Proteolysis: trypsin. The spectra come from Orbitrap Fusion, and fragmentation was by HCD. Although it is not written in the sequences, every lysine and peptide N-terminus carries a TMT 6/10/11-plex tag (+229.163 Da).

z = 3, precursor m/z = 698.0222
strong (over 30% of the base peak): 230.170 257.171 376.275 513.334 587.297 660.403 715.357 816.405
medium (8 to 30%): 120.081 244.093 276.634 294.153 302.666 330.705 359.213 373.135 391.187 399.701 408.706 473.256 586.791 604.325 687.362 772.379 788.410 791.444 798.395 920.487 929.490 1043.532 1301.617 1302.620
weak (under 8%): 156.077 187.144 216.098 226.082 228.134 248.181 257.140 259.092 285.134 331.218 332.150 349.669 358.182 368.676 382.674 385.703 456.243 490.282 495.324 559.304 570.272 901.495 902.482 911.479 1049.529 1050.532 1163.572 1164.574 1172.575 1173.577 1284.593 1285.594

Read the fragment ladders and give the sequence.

The neutral mass is 2091.045 Da for the 3+ precursor at m/z 698.0222.

y ions read from the C-terminal end; the starting point is water plus a proton (19.018):
y1 376.275: +357.257 = K(+229.16)
y2 513.334: +137.059 = H
y3 660.403: +147.069 = F
y4 791.444: +131.041 = M
y5 920.487: +129.043 = E
y6 1049.529: +129.042 = E
y7 1163.572: +114.043 = N
Mass difference, last y ion to MH+: 928.48 = an unassigned stretch

Series: b; read from: N-terminus; start: a proton (1.007):
b1 359.213: +358.206 = E with the terminal +229.16
b2 473.256: +114.043 = N
b3 587.297: +114.041 = N
b4 715.357: +128.060 = Q
b5 816.405: +101.048 = T
b6 929.490: +113.085 = L/I
b7 1043.532: +114.042 = N
b8 1172.575: +129.043 = E
b9 1301.617: +129.042 = E

It matches ENNQTLNEEMFHK, which is 2091.046 Da by calculation. The steps do not tell L from I, so the letters chosen there are not shown by the ladders.

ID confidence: 99%
Identified fragments: 376.275 = y1 | 513.334 = y2 | 230.170 = cleaved tag | 816.405 = b5 | 715.357 = b4 | 257.171 = y2^2 | 660.403 = y3 | 587.297 = b3 | 473.256 = b2 | 798.395 = b5-H2O | 791.444 = y4 | 929.490 = b6 | 687.362 = a4 | 359.213 = b1 | 244.093 = int(NE) | 1043.532 = b7 | 788.410 = a5 | 120.081 = imm F | 1302.620 = b9 isotope | 920.487 = y5 | 330.705 = y3^2 | 1301.617 = b9 | 373.135 = int(NEE) | 559.304 = a3 | 1173.577 = b8 isotope | 226.082 = int(NE-H2O) | 1172.575 = b8 | 1164.574 = y7 isotope | 1163.572 = y7 | 285.134 = int(FH) | 228.134 = int(LN) | 901.495 = a6 | 1050.532 = y6 isotope | 1049.529 = y6 | 259.092 = int(EE) | 331.218 = a1 | 570.272 = b3-NH3 | 911.479 = b6-H2O | 1285.594 = b9-NH3 isotope | 257.140 = int(FH-CO) | 902.482 = y5-H2O | 216.098 = int(NE-CO) | 1284.593 = b9-NH3 | 495.324 = y2-H2O